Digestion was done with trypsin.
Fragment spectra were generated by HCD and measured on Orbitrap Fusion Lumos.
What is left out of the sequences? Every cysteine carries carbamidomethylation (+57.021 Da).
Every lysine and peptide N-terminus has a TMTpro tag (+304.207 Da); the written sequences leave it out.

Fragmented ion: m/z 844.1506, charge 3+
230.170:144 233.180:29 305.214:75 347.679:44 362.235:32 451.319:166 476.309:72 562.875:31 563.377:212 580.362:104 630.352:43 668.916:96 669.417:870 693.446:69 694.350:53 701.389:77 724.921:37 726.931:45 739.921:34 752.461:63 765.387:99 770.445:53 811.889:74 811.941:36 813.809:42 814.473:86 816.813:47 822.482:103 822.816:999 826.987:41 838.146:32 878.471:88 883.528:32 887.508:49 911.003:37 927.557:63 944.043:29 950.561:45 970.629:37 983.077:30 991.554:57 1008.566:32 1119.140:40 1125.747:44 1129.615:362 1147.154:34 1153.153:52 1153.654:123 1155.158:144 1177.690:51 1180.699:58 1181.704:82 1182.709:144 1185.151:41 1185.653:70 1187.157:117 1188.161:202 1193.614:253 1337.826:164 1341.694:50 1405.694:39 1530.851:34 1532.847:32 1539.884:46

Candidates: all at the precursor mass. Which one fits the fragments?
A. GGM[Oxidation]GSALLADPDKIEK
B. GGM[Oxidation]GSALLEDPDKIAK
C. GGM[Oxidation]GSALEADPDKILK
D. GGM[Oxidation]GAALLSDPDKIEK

Answer D: GGM[Oxidation]GAALLSDPDKIEK. b and y ions matched to peaks: 12 for A, 3 for B, 3 for C and 20 for D.

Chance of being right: 99%
Assigned peaks: 305.21 cleaved tag, 362.24 b1, 451.32 y1, 563.38 y4 2+, 580.36 y2, 630.35 b5-CH4SO, 669.42 y6 2+, 693.45 y3, 694.35 b5, 701.39 b6-CH4SO, 726.93 y7 2+, 765.39 b6, 770.45 y8 2+, 814.47 b7-CH4SO, 822.82 precursor-CH4SO 3+, 826.99 y9 2+, 838.15 precursor-H2O 3+, 878.47 b7, 883.53 y10 2+, 927.56 b8-CH4SO, 983.08 y13 2+, 991.55 b8, 1125.75 y4, 1129.62 b10-CH4SO, 1193.61 b10, 1337.83 y6, 1341.69 b12-CH4SO, 1405.69 b12, 1539.88 y8